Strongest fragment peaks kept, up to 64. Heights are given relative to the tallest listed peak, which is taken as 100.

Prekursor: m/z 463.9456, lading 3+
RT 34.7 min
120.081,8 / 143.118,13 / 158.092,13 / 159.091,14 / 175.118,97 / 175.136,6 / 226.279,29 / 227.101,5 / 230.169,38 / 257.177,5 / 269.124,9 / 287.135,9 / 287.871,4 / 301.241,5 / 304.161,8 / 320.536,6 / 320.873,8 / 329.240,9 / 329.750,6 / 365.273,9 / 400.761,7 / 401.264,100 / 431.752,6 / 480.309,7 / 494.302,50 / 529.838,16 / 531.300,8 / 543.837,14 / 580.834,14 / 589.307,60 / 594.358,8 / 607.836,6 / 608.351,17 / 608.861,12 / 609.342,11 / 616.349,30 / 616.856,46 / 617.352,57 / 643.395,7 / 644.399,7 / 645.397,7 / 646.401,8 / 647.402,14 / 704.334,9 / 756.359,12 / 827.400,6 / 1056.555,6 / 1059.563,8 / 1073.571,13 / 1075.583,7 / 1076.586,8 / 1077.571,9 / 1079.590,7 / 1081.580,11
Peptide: [TMT6plex]-VK[TMT6plex]DWVER - confident, 99%
PTMs: a TMT 6/10/11-plex tag on the N-terminus and a TMT 6/10/11-plex tag on K2
Elemental formula: C58[13C]8H106N14[15N]2O16
Calculated mass: 1388.8182 Da
Share of listed intensity explained: 48%
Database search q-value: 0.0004
Species: Homo sapiens
Precursor neutral mass: 1388.815 Da
Order taken from the database: none
What each peak is: 158.092 is y1-NH3, 159.091 is immonium W, 175.118 is y1, 230.169 is intact tag, 287.135 is y2-NH3, 301.241 is a1, 304.161 is y2, 329.240 is b1, 401.264 is b3 2+, 494.302 is b4 2+, 531.300 is y6 2+, 543.837 is b5 2+, 589.307 is y4, 704.334 is y5

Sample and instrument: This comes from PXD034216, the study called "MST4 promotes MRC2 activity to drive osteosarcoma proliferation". organism=Homo sapiens. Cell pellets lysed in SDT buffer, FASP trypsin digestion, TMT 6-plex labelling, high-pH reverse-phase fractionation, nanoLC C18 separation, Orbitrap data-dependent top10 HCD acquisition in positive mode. Sample details: strain: SaOS-2; material: osteosarcoma cells; tmt mix: MST4 overexpression and empty vector control, three replicates each. Peptides were generated by digestion with trypsin. MS/MS on Orbitrap Fusion, fragmentation by HCD.